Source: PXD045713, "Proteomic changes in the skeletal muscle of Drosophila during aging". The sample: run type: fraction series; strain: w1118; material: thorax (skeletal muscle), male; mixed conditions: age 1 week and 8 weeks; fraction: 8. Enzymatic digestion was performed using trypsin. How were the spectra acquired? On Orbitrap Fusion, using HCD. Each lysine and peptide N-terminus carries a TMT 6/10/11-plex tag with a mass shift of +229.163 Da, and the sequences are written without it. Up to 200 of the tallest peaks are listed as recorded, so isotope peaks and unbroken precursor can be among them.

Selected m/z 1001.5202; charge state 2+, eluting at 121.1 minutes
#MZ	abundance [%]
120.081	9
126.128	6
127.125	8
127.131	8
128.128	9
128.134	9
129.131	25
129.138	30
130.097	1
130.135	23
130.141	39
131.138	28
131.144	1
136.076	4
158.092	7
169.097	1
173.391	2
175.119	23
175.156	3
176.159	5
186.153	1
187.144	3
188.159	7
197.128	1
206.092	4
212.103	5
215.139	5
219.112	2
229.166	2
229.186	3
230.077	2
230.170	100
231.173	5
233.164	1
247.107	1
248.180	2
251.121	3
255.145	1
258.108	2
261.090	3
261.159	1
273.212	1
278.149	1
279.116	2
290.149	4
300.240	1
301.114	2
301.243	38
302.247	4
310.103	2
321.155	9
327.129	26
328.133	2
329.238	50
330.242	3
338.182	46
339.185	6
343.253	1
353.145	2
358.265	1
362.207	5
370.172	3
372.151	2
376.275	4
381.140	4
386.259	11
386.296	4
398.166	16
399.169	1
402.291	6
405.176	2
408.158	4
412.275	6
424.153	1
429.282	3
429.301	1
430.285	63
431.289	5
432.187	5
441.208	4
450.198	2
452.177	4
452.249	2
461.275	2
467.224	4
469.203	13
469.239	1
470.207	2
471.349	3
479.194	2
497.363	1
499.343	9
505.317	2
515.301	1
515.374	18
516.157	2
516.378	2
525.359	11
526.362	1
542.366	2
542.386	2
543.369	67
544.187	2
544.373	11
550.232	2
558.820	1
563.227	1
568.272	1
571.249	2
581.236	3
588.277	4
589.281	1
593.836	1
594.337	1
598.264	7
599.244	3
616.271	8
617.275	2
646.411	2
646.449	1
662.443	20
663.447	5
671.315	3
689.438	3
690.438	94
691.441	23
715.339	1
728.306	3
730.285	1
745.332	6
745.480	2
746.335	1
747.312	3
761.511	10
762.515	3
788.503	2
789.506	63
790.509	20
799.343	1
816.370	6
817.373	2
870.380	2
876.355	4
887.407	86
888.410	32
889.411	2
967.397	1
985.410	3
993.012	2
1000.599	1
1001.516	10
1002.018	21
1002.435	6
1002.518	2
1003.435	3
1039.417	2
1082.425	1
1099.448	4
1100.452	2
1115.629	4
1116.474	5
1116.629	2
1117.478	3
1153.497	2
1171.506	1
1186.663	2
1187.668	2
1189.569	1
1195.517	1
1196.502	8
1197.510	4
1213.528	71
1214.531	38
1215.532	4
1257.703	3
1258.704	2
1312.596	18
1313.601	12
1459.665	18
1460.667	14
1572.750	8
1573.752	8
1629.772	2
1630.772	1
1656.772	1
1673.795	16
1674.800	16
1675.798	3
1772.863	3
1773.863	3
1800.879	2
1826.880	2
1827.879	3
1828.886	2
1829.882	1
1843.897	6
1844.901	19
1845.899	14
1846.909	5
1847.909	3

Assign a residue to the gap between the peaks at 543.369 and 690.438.
The gap equals 147.069 and corresponds to phenylalanine (F), which has a residue mass of 147.068.

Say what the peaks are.
y1 +R 175.119
y2 +Y 338.182
y3 +E 467.224
y4 +M 598.264
y5 +F 745.332
y6 +A 816.370
y7 +A 887.407
y9 +ND 1116.474
y10 +P 1213.528
y11 +V 1312.596
y12 +F 1459.665
y13 +L 1572.750
y14 +T 1673.795
b1 +V 329.238
b2 +T 430.285
b3 +L 543.369
b4 +F 690.438
b5 +V 789.506
b8 +PND 1115.629
b9 +A 1186.663
b10 +A 1257.703
y1-NH3 158.092
y2-NH3 321.155
y3-NH3 450.198
y4-NH3 581.236
y5-NH3 728.306
y6-NH3 799.343
y7-NH3 870.380
y8-NH3 985.410
y9-NH3 1099.448
y9-NH3^2+ 550.232
y10-H2O 1195.517
y10-NH3 1196.502
y14-NH3 1656.772
b2-H2O 412.275
b3-H2O 525.359
a1 301.243
a2 402.291
a3 515.374
a4 662.443
a5 761.511
precursor-NH3^2+ 993.012
precursor^2+ 1001.516
internal-TL-CO 187.144
internal-VP 197.128
internal-PN 212.103
internal-TL 215.139
internal-AF 219.112
internal-ND 230.077
internal-LF-CO 233.164
internal-FM-CO 251.121
internal-DAA 258.108
internal-ME 261.090
internal-LF 261.159
internal-FM 279.116
internal-AAF 290.149
internal-NDA 301.114
internal-PND 327.129
internal-TLF 362.207
internal-NDAA 372.151
internal-PNDA 398.166
internal-DAAF 405.176
internal-FME 408.158
internal-MEY 424.153
internal-TLFV 461.275
internal-PNDAA 469.203
internal-AFME 479.194
internal-PNDAAF 616.271
imm F 120.081
imm Y 136.076
tag ion 230.170
reporter ion 126.128
reporter ion 127.125
reporter ion 127.131
reporter ion 128.128
reporter ion 128.134
reporter ion 129.131
reporter ion 129.138
reporter ion 130.135
reporter ion 130.141
reporter ion 131.138
reporter ion 131.144
tag ion M+1 231.173
a1 M+1 302.247
internal-PND M+1 328.133
b1 M+1 330.242
y2 M+1 339.185
internal-PNDA M+1 399.169
b2 M+1 431.289
internal-PNDAA M+1 470.207
a3 M+1 516.378
b3-H2O M+1 526.362
b3 M+1 544.373
internal-PNDAAF M+1 617.275
a4 M+1 663.447
b4 M+1 691.441
y5 M+1 746.335
a5 M+1 762.515
b5 M+1 790.509
y6 M+1 817.373
y7 M+1 888.410
y7 M+2 889.411
precursor^2+ M+1 1002.018
precursor^2+ M+2 1002.518
y9-NH3 M+1 1100.452
b8 M+1 1116.629
y9 M+1 1117.478
b9 M+1 1187.668
y10-NH3 M+1 1197.510
y10 M+1 1214.531
y10 M+2 1215.532
b10 M+1 1258.704
y11 M+1 1313.601
y12 M+1 1460.667
y13 M+1 1573.752
y14 M+1 1674.800
y14 M+2 1675.798

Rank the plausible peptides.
{"VTLFVPNDAAFMEYR": 0.99}

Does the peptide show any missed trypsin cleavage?
There are none.